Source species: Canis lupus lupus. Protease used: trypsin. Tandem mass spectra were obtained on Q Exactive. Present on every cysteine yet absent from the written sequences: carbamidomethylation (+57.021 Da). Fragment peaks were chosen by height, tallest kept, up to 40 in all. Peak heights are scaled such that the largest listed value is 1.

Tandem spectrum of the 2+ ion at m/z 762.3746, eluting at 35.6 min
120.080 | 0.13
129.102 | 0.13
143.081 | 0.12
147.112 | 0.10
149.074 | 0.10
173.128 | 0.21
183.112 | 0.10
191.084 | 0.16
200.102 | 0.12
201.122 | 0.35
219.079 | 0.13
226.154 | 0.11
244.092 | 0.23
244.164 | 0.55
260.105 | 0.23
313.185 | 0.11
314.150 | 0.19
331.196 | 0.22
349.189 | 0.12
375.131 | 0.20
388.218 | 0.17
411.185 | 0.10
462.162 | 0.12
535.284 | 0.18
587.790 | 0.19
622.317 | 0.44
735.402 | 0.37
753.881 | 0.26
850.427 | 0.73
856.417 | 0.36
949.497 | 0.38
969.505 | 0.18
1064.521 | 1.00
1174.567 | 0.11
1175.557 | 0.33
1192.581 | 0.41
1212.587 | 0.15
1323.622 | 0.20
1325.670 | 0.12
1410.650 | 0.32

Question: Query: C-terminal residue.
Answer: Residue: lysine (K).

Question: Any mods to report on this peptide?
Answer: Negative.

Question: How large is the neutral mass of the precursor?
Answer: Neutral mass = 2 × (m/z − 1.00728) = 1522.735 Da.

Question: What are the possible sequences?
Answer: ISMQDVDLSFGSPK
Conf.: near certain

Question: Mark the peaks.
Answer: imm F = 120.080; y1-H2O = 129.102; y1 = 147.112; a2 = 173.128; b2-H2O = 183.112; internal SM-CO = 191.084; b2 = 201.122; internal SM = 219.079; y2-H2O = 226.154; internal QD = 244.092; y2 = 244.164; internal MQ = 260.105; y3-H2O = 313.185; b3-H2O = 314.150; y3 = 331.196; internal MQD = 375.131; y4 = 388.218; internal SMQD = 462.162; y5 = 535.284; y11-H2O++ = 587.790; y6 = 622.317; y7 = 735.402; y8 = 850.427; y9 = 949.497; y10 = 1064.521; y11-H2O = 1174.567; y11 = 1192.581; y12 = 1323.622; y13 = 1410.650

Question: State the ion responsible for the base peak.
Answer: The peak at m/z 1064.521 comes from y10, that is, the last 10 residues (DVDLSFGSPK), charge 1+.

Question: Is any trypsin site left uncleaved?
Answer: Count: 0.